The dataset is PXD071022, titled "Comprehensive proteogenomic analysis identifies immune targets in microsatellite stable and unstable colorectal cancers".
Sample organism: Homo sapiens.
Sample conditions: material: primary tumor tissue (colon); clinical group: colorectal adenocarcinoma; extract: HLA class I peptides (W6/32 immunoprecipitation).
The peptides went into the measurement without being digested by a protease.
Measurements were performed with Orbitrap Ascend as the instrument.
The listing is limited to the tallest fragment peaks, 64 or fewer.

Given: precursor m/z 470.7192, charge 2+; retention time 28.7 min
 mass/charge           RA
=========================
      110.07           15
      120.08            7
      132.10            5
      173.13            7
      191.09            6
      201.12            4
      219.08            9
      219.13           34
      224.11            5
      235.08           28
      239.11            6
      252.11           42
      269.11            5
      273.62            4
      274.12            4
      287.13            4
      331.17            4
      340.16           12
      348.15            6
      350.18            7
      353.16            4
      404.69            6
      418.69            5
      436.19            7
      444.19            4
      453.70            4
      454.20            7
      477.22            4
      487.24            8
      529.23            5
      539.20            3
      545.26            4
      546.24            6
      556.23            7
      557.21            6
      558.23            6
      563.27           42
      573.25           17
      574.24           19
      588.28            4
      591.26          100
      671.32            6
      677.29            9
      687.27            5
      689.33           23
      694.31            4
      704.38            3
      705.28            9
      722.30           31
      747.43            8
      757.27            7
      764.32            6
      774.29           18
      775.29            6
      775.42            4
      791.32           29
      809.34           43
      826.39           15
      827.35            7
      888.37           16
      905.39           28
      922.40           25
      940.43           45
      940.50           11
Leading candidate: NHTTHMSL - confident
Modifications: none
Calculated mass: 939.4233 Da
Precursor mass error: +0.6 ppm
Explained intensity: 72%
Cleavages seen: 7 of 7
Source protein: Mitogen-activated protein kinase kinase kinase 20 (MAP3K20, Q9NYL2)
Position in protein: 159-166
Residues whose order the peaks leave open: none
Identified fragments: 110.07 imm H; 132.10 y1; 191.09 MS-CO internal; 201.12 y2-H2O; 219.08 MS internal; 219.13 y2; 224.11 a2; 235.08 b2-NH3; 239.11 HT internal; 252.11 b2; 269.11 HM internal; 287.13 b5-H2O++; 340.16 HTT internal; 350.18 y3; 353.16 b3; 404.69 y7-H2O++; 436.19 b4-H2O; 454.20 b4; 477.22 HTTH internal; 487.24 y4; 563.27 a5; 573.25 b5-H2O; 574.24 b5-NH3; 588.28 y5; 591.26 b5; 671.32 y6-H2O; 689.33 y6; 694.31 a6; 705.28 b6-NH3; 722.30 b6; 791.32 b7-H2O; 809.34 b7; 826.39 y7; 940.43 p